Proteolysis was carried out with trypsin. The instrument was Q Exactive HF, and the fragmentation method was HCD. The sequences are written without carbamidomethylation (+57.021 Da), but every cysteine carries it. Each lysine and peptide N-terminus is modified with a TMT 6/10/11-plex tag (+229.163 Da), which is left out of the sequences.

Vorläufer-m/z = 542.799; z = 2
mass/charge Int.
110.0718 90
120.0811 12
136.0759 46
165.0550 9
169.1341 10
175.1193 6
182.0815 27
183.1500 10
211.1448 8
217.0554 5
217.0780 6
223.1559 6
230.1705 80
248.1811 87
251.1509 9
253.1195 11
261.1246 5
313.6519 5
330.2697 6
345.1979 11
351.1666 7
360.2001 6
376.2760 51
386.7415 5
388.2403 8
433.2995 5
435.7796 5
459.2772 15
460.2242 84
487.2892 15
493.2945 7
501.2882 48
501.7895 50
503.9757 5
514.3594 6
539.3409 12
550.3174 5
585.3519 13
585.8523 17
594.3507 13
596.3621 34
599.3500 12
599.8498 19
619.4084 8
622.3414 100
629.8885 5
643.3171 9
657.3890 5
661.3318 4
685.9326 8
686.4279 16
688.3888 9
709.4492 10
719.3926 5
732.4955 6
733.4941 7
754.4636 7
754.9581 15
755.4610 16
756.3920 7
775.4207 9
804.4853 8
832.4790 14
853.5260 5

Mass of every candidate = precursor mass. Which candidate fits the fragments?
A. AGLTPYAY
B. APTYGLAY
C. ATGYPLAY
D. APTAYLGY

Which one? C, ATGYPLAY.

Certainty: 0.98
Fragment matches: y1 182.0815; y2 253.1195; b3 459.2772; b4 622.3414; b5 719.3926; b6 832.4790; a4 594.3507; a6 804.4853; immonium Y 136.0759; tag ion 230.1705